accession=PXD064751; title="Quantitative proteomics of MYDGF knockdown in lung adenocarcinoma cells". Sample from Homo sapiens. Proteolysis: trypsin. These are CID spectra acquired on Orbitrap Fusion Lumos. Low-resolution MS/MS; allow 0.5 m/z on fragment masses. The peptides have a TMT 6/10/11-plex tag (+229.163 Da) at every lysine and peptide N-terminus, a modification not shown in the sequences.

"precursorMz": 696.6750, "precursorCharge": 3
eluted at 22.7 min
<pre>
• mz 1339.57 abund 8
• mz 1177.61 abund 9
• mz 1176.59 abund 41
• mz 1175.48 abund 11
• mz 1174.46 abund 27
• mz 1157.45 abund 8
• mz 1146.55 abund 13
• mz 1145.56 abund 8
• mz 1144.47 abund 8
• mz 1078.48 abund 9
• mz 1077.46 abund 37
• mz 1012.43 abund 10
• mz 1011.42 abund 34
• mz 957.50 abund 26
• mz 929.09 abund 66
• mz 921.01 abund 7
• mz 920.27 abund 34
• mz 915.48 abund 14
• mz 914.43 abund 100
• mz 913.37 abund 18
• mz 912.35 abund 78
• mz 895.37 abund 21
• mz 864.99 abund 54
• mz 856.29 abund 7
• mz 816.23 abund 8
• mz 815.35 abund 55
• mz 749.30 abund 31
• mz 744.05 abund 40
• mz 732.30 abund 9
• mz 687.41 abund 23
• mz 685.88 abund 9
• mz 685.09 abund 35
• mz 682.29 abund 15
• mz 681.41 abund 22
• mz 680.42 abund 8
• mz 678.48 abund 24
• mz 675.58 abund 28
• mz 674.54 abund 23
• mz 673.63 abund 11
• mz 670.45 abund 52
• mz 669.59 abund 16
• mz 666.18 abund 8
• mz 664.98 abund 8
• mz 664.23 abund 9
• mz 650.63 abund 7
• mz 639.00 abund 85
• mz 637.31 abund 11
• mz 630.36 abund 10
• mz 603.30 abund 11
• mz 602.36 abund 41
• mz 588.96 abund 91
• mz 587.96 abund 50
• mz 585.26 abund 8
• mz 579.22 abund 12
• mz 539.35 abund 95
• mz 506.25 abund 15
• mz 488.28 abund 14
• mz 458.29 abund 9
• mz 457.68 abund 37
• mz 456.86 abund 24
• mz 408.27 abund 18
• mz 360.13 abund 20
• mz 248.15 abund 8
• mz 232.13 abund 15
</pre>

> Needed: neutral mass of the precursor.
Evaluating 3 × (m/z − 1.00728) gives 2087.003 Da.

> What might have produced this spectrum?
DGEVGGAVYVYM[Oxidation]NQQGR, probability 99%

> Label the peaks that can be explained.
232.13 y2, 360.13 y3, 408.27 b7++, 456.86 y7++, 457.68 b8++, 488.28 y4, 506.25 y8++, 539.35 b9++, 585.26 y5-NH3, 587.96 y9++, 588.96 b10++, 602.36 y5, 603.30 y5 13C, 630.36 b4, 637.31 y10++, 670.45 b11++, 687.41 b5, 732.30 y6-NH3, 744.05 b12++, 749.30 y6, 815.35 b7, 816.23 b7 13C, 864.99 b14++, 895.37 y7-NH3, 912.35 y7, 913.37 y7 13C, 914.43 b8, 915.48 b8 13C, 929.09 b15++, 957.50 b16++, 1011.42 y8, 1012.43 y8 13C, 1077.46 b9, 1078.48 b9 13C, 1157.45 y9-NH3, 1174.46 y9, 1175.48 y9 13C, 1176.59 b10, 1177.61 b10 13C, 1339.57 b11

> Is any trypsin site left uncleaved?
Missed sites: 0.

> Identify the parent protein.
Integrin alpha-6 (ITGA6, P23229), residues 383 to 399.

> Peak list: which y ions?
y2, y3, y4, y5, y6, y7, y8, y9 and y10.